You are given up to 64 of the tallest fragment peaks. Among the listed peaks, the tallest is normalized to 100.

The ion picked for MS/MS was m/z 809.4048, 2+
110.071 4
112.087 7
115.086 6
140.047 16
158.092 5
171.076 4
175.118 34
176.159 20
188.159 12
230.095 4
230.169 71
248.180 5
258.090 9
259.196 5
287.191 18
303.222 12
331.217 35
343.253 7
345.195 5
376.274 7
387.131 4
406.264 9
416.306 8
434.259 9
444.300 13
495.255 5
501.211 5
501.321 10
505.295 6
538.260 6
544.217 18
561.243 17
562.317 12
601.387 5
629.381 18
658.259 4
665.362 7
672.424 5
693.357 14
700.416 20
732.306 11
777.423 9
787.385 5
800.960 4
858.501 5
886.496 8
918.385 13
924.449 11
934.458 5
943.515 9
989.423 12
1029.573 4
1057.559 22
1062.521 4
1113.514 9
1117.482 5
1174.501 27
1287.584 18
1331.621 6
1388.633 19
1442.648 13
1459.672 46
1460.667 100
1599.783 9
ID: (+229.16)-TIGQAWGNPC(+57.02)ER
Confidence in the match: confident
Bonds covered: 9 of 11 | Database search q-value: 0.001 | Protein: Uncharacterized protein (NEMVEDRAFT_v1g11770, A7SBY8) | Neutral mass: 1616.795 Da
Matched peaks: 230.169 tag ion, 331.217 b1, 175.118 y1, 1174.501 y10, 1057.559 b8, 700.416 b5, 629.381 b4, 544.217 y4-NH3, 1287.584 y11, 561.243 y4, 918.385 y7, 444.300 b2, 303.222 a1, 989.423 y8, 732.306 y6, 501.321 b3, 943.515 b7, 886.496 b6, 416.306 a2, 112.087 R-NH3 immonium, 158.092 y1-NH3, 601.387 a4, 858.501 a6, 1117.482 y9, 672.424 a5, 387.131 internal PC(+57.02)E, 658.259 y5-NH3

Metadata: The sample under study is from Nematostella vectensis. The sample: material: decellularized mesoglea (extracellular matrix). The peptides result from digestion with trypsin. The spectra were recorded on Q Exactive.